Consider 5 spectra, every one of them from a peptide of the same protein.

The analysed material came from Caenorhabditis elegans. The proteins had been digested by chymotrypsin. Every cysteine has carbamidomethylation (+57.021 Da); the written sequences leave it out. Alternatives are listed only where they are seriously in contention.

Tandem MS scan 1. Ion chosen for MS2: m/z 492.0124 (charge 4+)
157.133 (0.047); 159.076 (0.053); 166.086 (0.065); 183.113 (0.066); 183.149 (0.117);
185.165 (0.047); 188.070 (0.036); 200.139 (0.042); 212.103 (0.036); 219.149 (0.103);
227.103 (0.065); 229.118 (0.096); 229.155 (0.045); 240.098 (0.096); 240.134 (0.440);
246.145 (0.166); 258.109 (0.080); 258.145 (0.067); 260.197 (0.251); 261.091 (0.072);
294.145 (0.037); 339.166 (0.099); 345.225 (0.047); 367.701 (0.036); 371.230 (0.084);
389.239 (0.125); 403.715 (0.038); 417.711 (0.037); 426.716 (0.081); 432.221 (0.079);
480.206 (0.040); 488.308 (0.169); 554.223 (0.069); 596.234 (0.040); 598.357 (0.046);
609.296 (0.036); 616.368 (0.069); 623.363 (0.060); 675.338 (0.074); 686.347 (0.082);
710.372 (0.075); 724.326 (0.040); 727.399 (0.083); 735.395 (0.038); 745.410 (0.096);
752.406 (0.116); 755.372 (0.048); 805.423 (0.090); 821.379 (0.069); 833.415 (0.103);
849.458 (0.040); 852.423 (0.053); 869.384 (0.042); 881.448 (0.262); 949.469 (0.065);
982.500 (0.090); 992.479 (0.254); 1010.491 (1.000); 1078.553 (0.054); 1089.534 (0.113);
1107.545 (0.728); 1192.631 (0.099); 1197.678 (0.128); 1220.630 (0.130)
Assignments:
260.197: y2+ +KL
389.239: y3+ +E
488.308: y4+ +V
616.368: y5+ +Q
745.410: y6+ +E
159.076: b2+ +SA
623.363: b6+
752.406: b7+ +E
881.448: b8+ +E
1010.491: b9+ +E
1107.545: b10+ +P
1220.630: b11+ +I
675.338: b12++ +E
371.230: y3-H2O+
598.357: y5-H2O+
727.399: y6-H2O+
367.701: b7-H2O++
432.221: b8-H2O++
992.479: b9-H2O+
1089.534: b10-H2O+
982.500: a9+
1192.631: a11+
200.139: AK internal
227.103: EP internal
229.118: VE internal
240.098: EQ-H2O internal
240.134: EK-H2O internal
258.109: EQ internal
258.145: EK internal
First choice: SAKKAHEEEPIEQVEKL
ID confidence: very strong
Other candidates: -

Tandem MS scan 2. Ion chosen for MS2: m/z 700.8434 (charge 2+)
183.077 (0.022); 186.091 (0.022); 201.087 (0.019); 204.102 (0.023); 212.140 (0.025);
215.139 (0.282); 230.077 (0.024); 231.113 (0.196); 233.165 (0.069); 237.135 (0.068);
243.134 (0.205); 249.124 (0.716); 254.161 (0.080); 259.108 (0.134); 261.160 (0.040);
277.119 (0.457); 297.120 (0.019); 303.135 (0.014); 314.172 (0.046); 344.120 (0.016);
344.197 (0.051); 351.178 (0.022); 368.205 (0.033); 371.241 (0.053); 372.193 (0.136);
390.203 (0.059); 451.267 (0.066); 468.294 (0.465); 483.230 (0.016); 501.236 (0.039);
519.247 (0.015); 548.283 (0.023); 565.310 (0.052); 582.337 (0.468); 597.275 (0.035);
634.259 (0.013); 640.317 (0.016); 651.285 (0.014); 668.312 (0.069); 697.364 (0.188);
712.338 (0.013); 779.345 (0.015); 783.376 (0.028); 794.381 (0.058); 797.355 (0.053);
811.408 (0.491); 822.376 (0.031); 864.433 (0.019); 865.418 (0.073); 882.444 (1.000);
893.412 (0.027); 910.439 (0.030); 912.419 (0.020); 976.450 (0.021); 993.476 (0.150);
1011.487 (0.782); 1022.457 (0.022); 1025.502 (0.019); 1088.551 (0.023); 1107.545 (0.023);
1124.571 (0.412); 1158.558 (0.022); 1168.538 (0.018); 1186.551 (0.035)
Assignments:
215.139: y2+ +PV
371.241: y3+ +R
468.294: y4+ +P
582.337: y5+ +N
697.364: y6+ +D
811.408: y7+ +N
882.444: y8+ +A
1011.487: y9+ +E
1124.571: y10+ +L
277.119: b2+ +EF
390.203: b3+ +L
519.247: b4+ +E
1186.551: b10+
451.267: y4-NH3+
565.310: y5-NH3+
794.381: y7-NH3+
864.433: y8-H2O+
865.418: y8-NH3+
993.476: y9-H2O+
1107.545: y10-NH3+
259.108: b2-H2O+
372.193: b3-H2O+
501.236: b4-H2O+
1168.538: b10-H2O+
249.124: a2+
1158.558: a10+
183.077: EA-H2O internal
201.087: EA internal
230.077: ND internal
233.165: FL-CO internal
243.134: LE internal
254.161: PR internal
261.160: FL internal
314.172: LEA internal
344.120: NDN internal
368.205: NPR internal
483.230: DNPR internal
First choice: EFLEANDNPRPV
ID confidence: very strong
Other candidates: -

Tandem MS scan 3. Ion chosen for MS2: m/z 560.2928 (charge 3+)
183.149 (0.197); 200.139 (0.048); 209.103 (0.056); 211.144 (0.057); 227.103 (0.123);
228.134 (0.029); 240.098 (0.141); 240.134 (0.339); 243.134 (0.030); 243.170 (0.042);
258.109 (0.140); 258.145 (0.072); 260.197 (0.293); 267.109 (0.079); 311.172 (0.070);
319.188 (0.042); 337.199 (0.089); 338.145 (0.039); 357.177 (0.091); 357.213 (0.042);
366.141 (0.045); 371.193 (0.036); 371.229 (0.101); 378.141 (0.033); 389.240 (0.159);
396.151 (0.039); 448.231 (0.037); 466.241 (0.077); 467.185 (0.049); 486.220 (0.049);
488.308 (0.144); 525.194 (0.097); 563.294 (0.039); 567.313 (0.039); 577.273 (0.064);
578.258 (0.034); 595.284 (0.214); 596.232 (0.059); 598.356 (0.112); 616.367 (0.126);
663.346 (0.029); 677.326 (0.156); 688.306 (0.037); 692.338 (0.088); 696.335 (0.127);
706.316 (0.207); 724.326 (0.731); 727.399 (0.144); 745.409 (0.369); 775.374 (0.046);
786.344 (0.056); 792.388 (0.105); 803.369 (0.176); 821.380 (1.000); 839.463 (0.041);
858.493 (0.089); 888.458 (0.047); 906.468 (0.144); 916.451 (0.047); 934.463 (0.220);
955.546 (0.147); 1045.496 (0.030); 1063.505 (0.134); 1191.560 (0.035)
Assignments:
260.197: y2+ +KL
389.240: y3+ +E
488.308: y4+ +V
616.367: y5+ +Q
745.409: y6+ +E
858.493: y7+ +I
955.546: y8+ +P
200.139: b2+ +KA
337.199: b3+ +H
466.241: b4+ +E
595.284: b5+ +E
724.326: b6+ +E
821.380: b7+ +P
934.463: b8+ +I
1063.505: b9+ +E
1191.560: b10+ +Q
243.170: y2-NH3+
371.229: y3-H2O+
598.356: y5-H2O+
727.399: y6-H2O+
319.188: b3-H2O+
448.231: b4-H2O+
577.273: b5-H2O+
578.258: b5-NH3+
706.316: b6-H2O+
803.369: b7-H2O+
916.451: b8-H2O+
1045.496: b9-H2O+
696.335: a6+
906.468: a8+
183.149: PI-CO internal
209.103: AH internal
211.144: PI internal
227.103: EP internal
228.134: QV internal
240.098: EQ-H2O internal
240.134: EK-H2O internal
243.134: IE internal
258.109: EQ internal
258.145: EK internal
267.109: HE internal
338.145: AHE internal
357.177: EQV internal
357.213: VEK internal
371.193: IEQ internal
378.141: HEE-H2O internal
396.151: HEE internal
467.185: AHEE internal
486.220: EQVE internal
525.194: HEEE internal
567.313: PIEQV internal
First choice: KAHEEEPIEQVEKL
ID confidence: very strong
Other candidates: -

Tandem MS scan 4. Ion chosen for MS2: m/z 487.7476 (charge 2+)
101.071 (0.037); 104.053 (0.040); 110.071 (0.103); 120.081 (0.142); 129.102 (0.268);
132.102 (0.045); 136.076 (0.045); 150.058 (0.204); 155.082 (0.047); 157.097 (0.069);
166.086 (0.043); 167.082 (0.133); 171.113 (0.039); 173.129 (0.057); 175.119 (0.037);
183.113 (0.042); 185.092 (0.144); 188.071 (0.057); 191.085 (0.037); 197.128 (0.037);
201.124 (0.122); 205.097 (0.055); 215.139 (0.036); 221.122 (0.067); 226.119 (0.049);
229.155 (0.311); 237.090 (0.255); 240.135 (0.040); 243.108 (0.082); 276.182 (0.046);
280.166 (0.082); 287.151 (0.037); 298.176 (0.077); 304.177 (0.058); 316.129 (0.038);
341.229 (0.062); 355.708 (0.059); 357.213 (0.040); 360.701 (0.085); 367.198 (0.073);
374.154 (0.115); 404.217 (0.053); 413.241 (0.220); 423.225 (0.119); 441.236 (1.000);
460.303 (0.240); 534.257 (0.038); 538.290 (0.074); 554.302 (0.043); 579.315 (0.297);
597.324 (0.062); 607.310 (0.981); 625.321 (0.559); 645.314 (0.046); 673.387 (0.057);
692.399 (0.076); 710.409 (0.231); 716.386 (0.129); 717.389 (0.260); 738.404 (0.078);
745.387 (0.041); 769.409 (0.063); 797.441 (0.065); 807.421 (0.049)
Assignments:
150.058: y1+ +M
237.090: y2+ +S
534.257: y5+ +PSL
304.177: b2+ +RF
441.236: b3+ +H
538.290: b4+ +P
625.321: b5+ +S
738.404: b6+ +L
287.151: b2-NH3+
423.225: b3-H2O+
607.310: b5-H2O+
360.701: b6-H2O++
807.421: b7-H2O+
404.217: b7-H2O++
276.182: a2+
413.241: a3+
597.324: a5+
710.409: a6+
157.097: PS-CO internal
167.082: PS-H2O internal
173.129: SL-CO internal
183.113: SL-H2O internal
185.092: PS internal
201.124: SL internal
280.166: PSL-H2O internal
298.176: PSL internal
104.053: imm M
110.071: imm H
120.081: imm F
First choice: RFHPSLSM
ID confidence: very strong
Other candidates: -

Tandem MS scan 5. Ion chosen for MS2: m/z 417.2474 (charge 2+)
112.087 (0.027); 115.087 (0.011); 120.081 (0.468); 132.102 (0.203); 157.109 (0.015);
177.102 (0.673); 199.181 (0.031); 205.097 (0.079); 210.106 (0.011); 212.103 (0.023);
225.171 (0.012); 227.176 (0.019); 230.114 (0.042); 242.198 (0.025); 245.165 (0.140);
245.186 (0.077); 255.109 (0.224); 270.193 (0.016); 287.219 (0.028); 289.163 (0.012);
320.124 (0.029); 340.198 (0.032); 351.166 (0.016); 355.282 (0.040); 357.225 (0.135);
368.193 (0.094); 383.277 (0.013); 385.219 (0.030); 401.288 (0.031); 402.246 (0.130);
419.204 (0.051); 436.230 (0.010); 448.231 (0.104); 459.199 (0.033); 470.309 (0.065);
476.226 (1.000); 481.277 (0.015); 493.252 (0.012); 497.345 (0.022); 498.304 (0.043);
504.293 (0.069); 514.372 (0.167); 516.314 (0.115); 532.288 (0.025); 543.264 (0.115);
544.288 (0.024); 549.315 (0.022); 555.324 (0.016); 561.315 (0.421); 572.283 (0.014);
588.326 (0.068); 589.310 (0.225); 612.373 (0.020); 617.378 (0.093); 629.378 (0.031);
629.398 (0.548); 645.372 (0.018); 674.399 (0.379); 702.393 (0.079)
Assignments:
132.102: y1+ +L
245.186: y2+ +L
514.372: y4+ +RI
629.398: y5+ +D
205.097: b2+ +GF
320.124: b3+ +D
476.226: b4+ +R
589.310: b5+ +I
702.393: b6+ +L
227.176: y2-H2O+
497.345: y4-NH3+
612.373: y5-NH3+
459.199: b4-NH3+
572.283: b5-NH3+
177.102: a2+
448.231: a4+
561.315: a5+
674.399: a6+
242.198: RI-CO internal
270.193: RI internal
383.277: RIL internal
385.219: DRI internal
419.204: FDR internal
498.304: DRIL internal
532.288: FDRI internal
112.087: imm R-NH3
120.081: imm F
First choice: GFDRILL
ID confidence: very strong
Other candidates: -

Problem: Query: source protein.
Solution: 26S rRNA (cytosine-C(5))-methyltransferase nsun-1 (nsun-1, Q9TYV5).

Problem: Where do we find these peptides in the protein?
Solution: SAKKAHEEEPIEQVEKL (50-66), KAHEEEPIEQVEKL (53-66), EFLEANDNPRPV (220-231), GFDRILL (375-381), RFHPSLSM (480-487).

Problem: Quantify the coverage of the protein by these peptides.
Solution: 44/664 residues (7%).